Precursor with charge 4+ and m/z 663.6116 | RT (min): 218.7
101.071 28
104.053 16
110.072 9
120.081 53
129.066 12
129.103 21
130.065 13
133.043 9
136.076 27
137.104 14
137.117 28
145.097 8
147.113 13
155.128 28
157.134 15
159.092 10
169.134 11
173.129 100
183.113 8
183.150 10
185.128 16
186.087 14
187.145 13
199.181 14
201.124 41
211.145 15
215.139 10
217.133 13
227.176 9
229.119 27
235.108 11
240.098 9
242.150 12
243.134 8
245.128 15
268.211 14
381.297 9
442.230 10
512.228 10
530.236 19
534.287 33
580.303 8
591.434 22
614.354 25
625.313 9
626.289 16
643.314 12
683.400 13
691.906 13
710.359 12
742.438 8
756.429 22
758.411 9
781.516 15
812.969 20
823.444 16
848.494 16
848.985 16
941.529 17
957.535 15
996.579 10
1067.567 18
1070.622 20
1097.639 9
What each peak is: 147.11 -> y(1)+ | 614.35 -> y(5)+ | 742.44 -> y(6)+ | 957.54 -> y(8)+ | 1070.62 -> y(9)+ | 691.91 -> y(12)++ | 756.43 -> y(13)++ | 812.97 -> y(14)++ | 848.49 -> y(15)++ | 530.24 -> b(4)+ | 643.31 -> b(5)+ | 129.10 -> y(1)-H2O+ | 683.40 -> y(12)-NH3++ | 512.23 -> b(4)-H2O+ | 625.31 -> b(5)-H2O+ | 626.29 -> b(5)-NH3+ | 101.07 -> a(1)+ | 442.23 -> internal-QALE | 159.09 -> imm. W
Proposed sequence: QTWNLQGQALEQAIISQKPQLEK, probability 99%
Mods: none | Molecular formula: C117H191N33O37 | Monoisotopic mass: 2650.4079 Da | Measured neutral mass: 2650.417 Da | Order not shown by the fragments: Q1-N4, Q6-Q8, Q12-I14, S16-Q17, P19-E22

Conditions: Sampled organism(s): Homo sapiens. Protease for the digest: trypsin. The fragmentation method was HCD.